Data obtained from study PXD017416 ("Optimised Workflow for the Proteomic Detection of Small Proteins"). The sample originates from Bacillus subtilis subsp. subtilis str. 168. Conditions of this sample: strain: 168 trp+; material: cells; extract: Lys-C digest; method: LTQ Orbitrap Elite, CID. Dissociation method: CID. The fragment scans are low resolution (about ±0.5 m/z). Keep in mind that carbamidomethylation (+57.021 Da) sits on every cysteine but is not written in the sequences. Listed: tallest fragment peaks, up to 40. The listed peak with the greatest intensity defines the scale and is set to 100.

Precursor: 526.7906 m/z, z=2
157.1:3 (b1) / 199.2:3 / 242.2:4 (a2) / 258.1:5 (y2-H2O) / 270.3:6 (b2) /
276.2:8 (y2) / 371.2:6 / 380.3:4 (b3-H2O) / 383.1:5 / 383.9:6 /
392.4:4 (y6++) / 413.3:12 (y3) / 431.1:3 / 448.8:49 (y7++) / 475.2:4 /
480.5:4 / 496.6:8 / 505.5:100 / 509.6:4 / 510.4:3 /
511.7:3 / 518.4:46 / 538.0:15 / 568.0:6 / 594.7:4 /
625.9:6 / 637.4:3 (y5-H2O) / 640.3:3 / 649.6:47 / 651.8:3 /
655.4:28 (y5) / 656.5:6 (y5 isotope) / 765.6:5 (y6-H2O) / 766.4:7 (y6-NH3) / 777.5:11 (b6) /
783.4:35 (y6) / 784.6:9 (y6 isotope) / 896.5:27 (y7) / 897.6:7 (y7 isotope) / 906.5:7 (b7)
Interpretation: [Carbamyl]-ILQELHEK [low, 60%]
Measured neutral mass: 1051.567 Da